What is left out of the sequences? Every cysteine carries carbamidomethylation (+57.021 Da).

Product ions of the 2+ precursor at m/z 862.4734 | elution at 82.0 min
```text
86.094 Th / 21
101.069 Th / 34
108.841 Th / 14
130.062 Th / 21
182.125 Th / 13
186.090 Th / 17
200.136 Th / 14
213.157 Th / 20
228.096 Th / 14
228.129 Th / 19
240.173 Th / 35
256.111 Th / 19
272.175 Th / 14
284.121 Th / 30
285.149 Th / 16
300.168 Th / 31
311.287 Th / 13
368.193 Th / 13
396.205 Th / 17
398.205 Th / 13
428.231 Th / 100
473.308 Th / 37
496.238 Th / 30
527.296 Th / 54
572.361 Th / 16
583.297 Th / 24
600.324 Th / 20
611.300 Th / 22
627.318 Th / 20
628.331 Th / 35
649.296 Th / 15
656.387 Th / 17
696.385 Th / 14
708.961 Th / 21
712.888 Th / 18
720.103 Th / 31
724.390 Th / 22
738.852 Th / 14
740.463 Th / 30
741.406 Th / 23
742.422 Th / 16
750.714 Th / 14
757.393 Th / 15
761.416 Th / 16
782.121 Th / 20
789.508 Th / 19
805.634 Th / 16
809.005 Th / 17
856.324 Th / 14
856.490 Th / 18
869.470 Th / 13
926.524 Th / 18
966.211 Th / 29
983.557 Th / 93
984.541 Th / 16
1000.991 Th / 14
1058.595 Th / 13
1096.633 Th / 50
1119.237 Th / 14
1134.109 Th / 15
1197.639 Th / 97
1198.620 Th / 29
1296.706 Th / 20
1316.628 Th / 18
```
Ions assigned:
* 86.094 = L/I immonium
* 186.090 = b2
* 284.121 = internal ADP
* 368.193 = b4-H2O
* 473.308 = y4
* 611.300 = b6-NH3
* 628.331 = b6
* 724.390 = b7-NH3
* 740.463 = y7
* 741.406 = b7
* 761.416 = y15-NH3++
* 869.470 = b9
* 926.524 = y9
* 983.557 = y10
* 1096.633 = y11
Best hit: ANLSELLGADPAVVNLK
Chance of being right: 0.90
Modified residues: none
Theoretical neutral mass: 1722.9516 Da
Bonds covered: 7 of 16
Observed mass: 1722.932 Da
Stretches of unproven order: A1-N2, L3-L6, P11-V13, V14-K17
Looks chimeric with: LWQVPETLPDEVLGK, 2+, precursor 862.47. Ions: b2 300.168, b3 428.231, b4 527.296, y11 1197.639, y12 1296.706

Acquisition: Species sampled: Morus alba. Proteins were digested with trypsin. Recorded with CID fragmentation (instrument: 6550 iFunnel Q-TOF LC/MS).